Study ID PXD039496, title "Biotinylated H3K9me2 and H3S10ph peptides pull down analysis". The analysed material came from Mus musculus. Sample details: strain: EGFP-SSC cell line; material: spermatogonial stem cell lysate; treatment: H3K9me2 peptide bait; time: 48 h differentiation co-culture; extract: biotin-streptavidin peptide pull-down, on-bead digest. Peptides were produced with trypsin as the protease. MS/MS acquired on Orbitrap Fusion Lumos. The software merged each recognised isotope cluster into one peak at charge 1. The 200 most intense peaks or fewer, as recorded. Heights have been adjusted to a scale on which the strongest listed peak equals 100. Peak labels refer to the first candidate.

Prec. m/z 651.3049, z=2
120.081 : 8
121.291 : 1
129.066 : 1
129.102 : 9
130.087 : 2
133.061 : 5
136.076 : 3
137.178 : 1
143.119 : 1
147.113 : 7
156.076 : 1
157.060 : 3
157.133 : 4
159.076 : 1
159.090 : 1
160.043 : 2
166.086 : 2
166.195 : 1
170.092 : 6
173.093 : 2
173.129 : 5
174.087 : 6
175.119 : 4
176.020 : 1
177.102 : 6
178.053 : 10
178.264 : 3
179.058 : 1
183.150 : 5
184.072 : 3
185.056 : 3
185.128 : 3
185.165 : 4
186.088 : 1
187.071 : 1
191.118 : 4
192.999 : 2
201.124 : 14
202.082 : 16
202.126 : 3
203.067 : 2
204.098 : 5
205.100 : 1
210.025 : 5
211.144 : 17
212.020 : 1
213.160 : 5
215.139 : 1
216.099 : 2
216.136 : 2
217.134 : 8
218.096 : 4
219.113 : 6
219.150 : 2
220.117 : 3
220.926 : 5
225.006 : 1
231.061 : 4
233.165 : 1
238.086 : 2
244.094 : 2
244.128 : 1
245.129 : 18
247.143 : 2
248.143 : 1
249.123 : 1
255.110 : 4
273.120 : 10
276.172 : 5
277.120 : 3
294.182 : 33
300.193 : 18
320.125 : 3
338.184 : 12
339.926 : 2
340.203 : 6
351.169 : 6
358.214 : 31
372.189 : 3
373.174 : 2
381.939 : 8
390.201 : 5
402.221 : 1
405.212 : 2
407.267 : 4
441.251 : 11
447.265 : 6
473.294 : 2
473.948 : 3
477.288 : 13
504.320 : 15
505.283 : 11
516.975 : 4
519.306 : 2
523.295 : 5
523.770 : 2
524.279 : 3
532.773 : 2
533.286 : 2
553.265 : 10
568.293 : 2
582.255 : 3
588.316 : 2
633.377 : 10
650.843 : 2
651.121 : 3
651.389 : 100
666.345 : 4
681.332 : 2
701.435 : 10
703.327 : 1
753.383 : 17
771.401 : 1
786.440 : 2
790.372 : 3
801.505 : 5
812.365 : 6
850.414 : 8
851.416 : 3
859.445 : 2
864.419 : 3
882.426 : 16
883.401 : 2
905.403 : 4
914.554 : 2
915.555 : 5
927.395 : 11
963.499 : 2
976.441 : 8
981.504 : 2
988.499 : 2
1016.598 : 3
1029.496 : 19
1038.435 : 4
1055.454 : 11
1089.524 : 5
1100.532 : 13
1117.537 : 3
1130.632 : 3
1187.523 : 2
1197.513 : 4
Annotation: 120.081 -> imm. F, 129.102 -> y1-H2O, 130.087 -> y1-NH3, 136.076 -> imm. Y, 147.113 -> y1, 174.087 -> a2, 184.072 -> b2-H2O, 185.056 -> b2-NH3, 202.082 -> b2, 244.128 -> y2-H2O, 245.129 -> a3, 255.110 -> b3-H2O, 273.120 -> b3, 372.189 -> y3-H2O, 373.174 -> y3-NH3, 390.201 -> y3, 553.265 -> y4, 666.345 -> y5, 753.383 -> y6, 864.419 -> y7-H2O, 882.426 -> y7, 1029.496 -> y8, 1100.532 -> y9
Sequence: NSAFESLYQDK
Certainty: confident
Competing matches: none found
PTMs: none
Elemental formula: C57H84N14O21
Calculated mass: 1300.5935 Da
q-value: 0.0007
Protein match: U5 small nuclear ribonucleoprotein 200 kDa helicase (Snrnp200, Q6P4T2)
Location: 1314-1324
Protein's organism: Mus musculus